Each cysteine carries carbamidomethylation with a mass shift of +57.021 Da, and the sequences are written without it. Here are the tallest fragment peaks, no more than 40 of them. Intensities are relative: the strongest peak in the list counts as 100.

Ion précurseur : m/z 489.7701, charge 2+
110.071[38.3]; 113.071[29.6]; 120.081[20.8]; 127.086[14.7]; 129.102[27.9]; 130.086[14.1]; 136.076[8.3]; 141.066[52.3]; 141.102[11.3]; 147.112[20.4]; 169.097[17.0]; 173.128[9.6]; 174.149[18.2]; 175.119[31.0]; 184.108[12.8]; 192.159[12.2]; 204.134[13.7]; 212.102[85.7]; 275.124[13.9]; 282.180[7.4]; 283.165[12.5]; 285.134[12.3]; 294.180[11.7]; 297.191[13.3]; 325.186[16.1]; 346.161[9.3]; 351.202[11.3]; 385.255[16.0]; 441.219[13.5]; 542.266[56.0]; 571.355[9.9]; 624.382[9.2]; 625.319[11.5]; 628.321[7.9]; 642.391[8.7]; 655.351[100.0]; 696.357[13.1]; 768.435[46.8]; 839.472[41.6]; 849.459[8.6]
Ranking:
1) (+42.01)-PAILTHER, almost certain, 99%
PTMs: acetylation on the N-terminus; Molecular formula: C43H71N13O13; Monoisotopic mass: 977.5294 Da; Mass error: -3.9 ppm; Share of listed intensity explained: 37%; Protein's organism: Homo sapiens; Order taken from the database: H6-E7
Assigned peaks:
m/z 175.119: y1
m/z 441.219: y3
m/z 542.266: y4
m/z 655.351: y5
m/z 768.435: y6
m/z 839.472: y7
m/z 110.071: imm H

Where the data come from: Sample: Homo sapiens. Digestion protease: trypsin. Spectra were acquired by HCD fragmentation.